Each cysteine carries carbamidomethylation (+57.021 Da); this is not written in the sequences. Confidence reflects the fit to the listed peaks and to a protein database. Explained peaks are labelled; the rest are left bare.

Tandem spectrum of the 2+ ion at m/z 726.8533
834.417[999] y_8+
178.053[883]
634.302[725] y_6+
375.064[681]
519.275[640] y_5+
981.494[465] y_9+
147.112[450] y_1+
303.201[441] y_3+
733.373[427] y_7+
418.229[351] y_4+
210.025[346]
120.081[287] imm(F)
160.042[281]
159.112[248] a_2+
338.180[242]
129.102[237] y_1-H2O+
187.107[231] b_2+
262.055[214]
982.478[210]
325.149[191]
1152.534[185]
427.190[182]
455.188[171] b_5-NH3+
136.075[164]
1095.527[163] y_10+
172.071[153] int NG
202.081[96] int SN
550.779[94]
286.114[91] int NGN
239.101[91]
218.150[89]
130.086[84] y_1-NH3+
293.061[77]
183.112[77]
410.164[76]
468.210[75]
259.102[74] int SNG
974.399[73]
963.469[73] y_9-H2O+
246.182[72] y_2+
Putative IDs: {"VSNGNFTVDTN[+0.9840]GVK": 0.99}
Elemental formula: C61H97N17O24; Calculated mass: 1451.6892 Da; Cleavages seen: 11 of 13; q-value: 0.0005; Source protein: Mitochondrial outer membrane protein porin (porA, Q01501); Taxon: Dictyostelium discoideum; Neutral mass: 1451.692 Da; Stretches of unproven order: V1-S2, N3-G4

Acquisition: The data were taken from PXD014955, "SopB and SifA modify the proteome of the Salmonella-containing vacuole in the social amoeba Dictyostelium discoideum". The study's record names Dictyostelium discoideum and Salmonella enterica subsp. enterica serovar Typhimurium str. 14028S. The sample: fraction: gel slice 1. Proteins were subjected to digestion with trypsin. Measured on Q Exactive (HCD).